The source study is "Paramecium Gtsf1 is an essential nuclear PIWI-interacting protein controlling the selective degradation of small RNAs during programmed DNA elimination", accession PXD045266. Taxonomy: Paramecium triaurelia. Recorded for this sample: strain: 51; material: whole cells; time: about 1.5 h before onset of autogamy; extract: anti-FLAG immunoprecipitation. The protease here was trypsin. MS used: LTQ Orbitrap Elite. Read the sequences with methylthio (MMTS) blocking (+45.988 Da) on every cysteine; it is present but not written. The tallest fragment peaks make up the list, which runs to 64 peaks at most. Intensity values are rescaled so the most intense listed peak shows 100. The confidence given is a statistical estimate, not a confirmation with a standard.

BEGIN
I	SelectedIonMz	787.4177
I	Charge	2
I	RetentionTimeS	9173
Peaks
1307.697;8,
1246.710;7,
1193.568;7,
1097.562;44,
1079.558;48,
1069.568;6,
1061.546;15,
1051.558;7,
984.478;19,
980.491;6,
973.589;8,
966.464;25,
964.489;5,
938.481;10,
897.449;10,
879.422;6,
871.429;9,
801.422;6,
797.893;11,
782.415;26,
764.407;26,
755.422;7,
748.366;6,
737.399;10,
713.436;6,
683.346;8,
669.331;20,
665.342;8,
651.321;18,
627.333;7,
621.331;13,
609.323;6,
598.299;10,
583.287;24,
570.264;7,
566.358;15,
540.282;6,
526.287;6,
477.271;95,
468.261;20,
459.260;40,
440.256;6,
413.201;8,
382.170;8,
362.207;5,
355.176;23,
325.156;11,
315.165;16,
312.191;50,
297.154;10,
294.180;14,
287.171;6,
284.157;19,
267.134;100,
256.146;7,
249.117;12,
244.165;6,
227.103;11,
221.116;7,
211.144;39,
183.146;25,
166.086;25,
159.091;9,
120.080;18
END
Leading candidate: VGGTPWAIDSLPLTF
Est. probability: 99%
Mods: none; Elemental formula: C75H112N16O21; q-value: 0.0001; From protein: Uncharacterized protein (POCTA_138.1.T0710179, A0A8S1VPL6); Protein positions: 517-531; Observed mass: 1572.821 Da; Order not shown by the fragments: V1-T4, P5-W6, P12-L13
Matched peaks: 120.080 is imm(F) | 159.091 is imm(W) | 166.086 is y1 | 211.144 is internal LP | 267.134 is y2 | 287.171 is a4 | 294.180 is internal PLT-H2O | 297.154 is b4-H2O | 312.191 is internal PLT | 315.165 is b4 | 355.176 is internal PWA | 362.207 is y3-H2O | 413.201 is internal DSLP | 459.260 is y4-H2O | 468.261 is internal PWAI | 477.271 is y4 | 583.287 is internal PWAID | 598.299 is b6 | 651.321 is b7-H2O | 669.331 is b7 | 764.407 is b8-H2O | 782.415 is b8 | 897.449 is b9 | 966.464 is b10-H2O | 984.478 is b10 | 1069.568 is a11 | 1079.558 is b11-H2O | 1097.562 is b11 | 1307.697 is b13